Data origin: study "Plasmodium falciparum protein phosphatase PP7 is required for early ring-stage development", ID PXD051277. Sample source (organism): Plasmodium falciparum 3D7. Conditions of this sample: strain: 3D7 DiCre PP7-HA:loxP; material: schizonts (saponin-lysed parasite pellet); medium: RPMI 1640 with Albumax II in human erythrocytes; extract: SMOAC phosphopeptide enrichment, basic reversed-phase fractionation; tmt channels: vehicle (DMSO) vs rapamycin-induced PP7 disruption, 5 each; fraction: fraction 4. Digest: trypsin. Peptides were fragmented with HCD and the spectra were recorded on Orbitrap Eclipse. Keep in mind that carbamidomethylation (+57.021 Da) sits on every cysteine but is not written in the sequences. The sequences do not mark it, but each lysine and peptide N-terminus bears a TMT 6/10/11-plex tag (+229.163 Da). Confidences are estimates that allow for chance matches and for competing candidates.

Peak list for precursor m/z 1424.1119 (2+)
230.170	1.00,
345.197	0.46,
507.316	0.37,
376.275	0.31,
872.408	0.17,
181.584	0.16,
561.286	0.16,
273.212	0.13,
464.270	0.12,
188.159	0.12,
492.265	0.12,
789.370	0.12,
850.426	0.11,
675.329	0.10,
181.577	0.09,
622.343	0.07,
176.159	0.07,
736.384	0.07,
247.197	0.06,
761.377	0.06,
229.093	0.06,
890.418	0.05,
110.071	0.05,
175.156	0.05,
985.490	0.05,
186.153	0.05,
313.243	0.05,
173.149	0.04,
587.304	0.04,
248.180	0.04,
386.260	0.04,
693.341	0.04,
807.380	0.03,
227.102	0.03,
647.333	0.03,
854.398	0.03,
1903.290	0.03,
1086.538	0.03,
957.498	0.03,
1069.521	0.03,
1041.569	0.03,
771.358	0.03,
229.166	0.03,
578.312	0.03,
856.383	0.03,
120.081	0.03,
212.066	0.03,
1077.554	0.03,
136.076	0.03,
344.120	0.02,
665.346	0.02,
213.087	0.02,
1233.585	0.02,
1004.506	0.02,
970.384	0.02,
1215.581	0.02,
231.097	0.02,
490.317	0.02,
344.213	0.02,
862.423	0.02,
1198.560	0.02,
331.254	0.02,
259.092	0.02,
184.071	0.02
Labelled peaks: 376.275 y1 | 507.316 y2 | 622.343 y3 | 736.384 y4 | 850.426 y5 | 1077.554 y7 | 345.197 b1 | 492.265 b2 | 561.286 b3-H3PO4 | 675.329 b4-H3PO4 | 789.370 b5-H3PO4 | 890.418 b6-H3PO4 | 970.384 b6-H2O | 464.270 a2 | 229.093 NN internal | 344.120 NND internal | 120.081 F immonium | 230.170 cleaved tag
Call: DFS[Phospho]NNTLT[Phospho]EMNNNINNDMK (0.65); else DFSNNT[Phospho]LT[Phospho]EMNNNINNDMK (0.30)
Same sequence; the site is what is uncertain.
Protein: Oocyst rupture protein 2, putative (PF3D7_1439500, Q8IL74) | Taxon: Plasmodium falciparum